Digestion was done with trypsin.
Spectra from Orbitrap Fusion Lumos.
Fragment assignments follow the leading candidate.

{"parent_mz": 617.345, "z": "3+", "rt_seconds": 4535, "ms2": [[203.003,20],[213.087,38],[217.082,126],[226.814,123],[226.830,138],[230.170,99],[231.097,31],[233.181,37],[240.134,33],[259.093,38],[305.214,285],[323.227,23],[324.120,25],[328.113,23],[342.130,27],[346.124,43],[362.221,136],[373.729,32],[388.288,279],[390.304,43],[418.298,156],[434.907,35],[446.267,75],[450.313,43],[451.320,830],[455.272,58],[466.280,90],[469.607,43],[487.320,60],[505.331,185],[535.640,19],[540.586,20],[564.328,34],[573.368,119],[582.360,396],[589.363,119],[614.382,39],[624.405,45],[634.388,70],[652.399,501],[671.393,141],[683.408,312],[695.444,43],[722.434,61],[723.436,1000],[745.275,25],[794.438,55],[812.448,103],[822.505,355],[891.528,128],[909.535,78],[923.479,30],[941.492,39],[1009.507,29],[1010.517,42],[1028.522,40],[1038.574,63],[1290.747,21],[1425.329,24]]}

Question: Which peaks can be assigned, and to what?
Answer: 723.44 (b4); 451.32 (y1); 652.40 (b3); 582.36 (y2); 822.51 (b5); 683.41 (y3); 305.21 (cleaved tag); 505.33 (b2); 418.30 (b1); 891.53 (b6-H2O); 217.08 (internal-SE); 812.45 (y4); 909.54 (b6); 634.39 (b3-H2O); 1038.57 (b7); 487.32 (b2-H2O); 794.44 (y4-H2O); 624.41 (a3); 346.12 (internal-SEE); 695.44 (a4); 390.30 (a1); 1010.52 (y6-H2O); 1028.52 (y6); 941.49 (y5); 259.09 (internal-EE); 213.09 (internal-ET-H2O); 231.10 (internal-ET); 923.48 (y5-H2O); 328.11 (internal-SEE-H2O)

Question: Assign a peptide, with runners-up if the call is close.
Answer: (+304.21)-LSFAVSEETMK(+304.21) (almost certain)

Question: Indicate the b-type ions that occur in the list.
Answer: b1, b2, b3, b4, b5, b6 and b7.

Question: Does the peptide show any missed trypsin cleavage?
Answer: No missed sites.

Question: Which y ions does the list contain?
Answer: y1, y2, y3, y4, y5 and y6.